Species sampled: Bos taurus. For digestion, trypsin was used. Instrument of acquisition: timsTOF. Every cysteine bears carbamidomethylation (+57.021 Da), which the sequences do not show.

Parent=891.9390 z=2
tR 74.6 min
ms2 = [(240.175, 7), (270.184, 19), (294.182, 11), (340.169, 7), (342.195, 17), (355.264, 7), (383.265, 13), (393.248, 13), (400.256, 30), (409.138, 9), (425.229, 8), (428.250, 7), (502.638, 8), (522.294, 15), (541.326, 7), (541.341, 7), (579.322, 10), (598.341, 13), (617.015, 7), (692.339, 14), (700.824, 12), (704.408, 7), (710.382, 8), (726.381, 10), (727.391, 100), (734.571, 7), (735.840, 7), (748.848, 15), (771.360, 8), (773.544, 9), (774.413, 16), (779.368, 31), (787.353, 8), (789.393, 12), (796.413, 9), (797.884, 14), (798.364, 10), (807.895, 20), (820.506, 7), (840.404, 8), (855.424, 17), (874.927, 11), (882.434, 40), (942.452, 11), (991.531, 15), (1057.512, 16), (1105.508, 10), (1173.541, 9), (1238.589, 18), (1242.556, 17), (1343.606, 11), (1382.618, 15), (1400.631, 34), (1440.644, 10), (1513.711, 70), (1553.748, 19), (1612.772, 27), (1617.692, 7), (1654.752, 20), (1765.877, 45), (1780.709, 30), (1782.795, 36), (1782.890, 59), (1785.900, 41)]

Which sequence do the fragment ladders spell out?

A neutral mass of 1781.863 Da follows from the precursor at m/z 891.9390 with charge 2+.

y series, read from the C-terminus, starting from water plus a proton (19.018):
y2 294.182: +275.164 = tentatively F + K, order unknown
y3 393.248: +99.066 = V
y4 522.294: +129.046 = E
y5 579.322: +57.028 = G
y6 726.381: +147.059 = F
y7 855.424: +129.043 = E
y8 942.452: +87.028 = S
y? 1242.556: +300.104 = tentatively H + Y, or N + W, order unknown
y? 1343.606: +101.050 = T
y? 1400.631: +57.025 = G
y? 1513.711: +113.080 = L/I
y? 1612.772: +99.061 = V
Mass difference, last y ion to MH+: 170.10 = tentatively A + V, or G + L/I, order unknown

Beginning at a proton (1.007), read the b ions from the N-terminus:
b? 270.184: +269.177 = tentatively L/I + R, order unknown
b? 383.265: +113.081 = L/I
b? 541.341: +158.076 = tentatively A + S, or G + T, order unknown
b? 727.391: +186.050 = tentatively A + D, or E + G, order unknown
b? 1057.512: +330.121 = a gap that this step does not resolve

Across the two ladders, b 727.391 to the complement of y 942.452: 114.04 = N

So far the sequence reads (170.10 Da)VLGT(186.050 Da)NSEFGEV(275.164 Da), with masses in place of the unread parts. L is written for L/I.

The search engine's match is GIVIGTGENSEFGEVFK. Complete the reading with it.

The gap of 170.10 is GI, calculated 170.106.
The gap of 186.050 is GE, calculated 186.064.
The gap of 275.164 is FK, calculated 275.163.
Whole peptide: calculated 1781.884 Da, measured 1781.863.

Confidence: near certain
Identified fragments:
m/z 270.184: b(3)
m/z 294.182: y(2)
m/z 383.265: b(4)
m/z 393.248: y(3)
m/z 522.294: y(4)
m/z 541.341: b(6)
m/z 579.322: y(5)
m/z 700.824: y(13)++
m/z 726.381: y(6)
m/z 727.391: b(8)
m/z 748.848: y(14)-NH3++
m/z 797.884: y(15)-H2O++
m/z 855.424: y(7)
m/z 942.452: y(8)
m/z 1057.512: b(11)
m/z 1242.556: y(11)
m/z 1343.606: y(12)
m/z 1382.618: y(13)-H2O
m/z 1400.631: y(13)
m/z 1513.711: y(14)
m/z 1612.772: y(15)
m/z 1782.890: p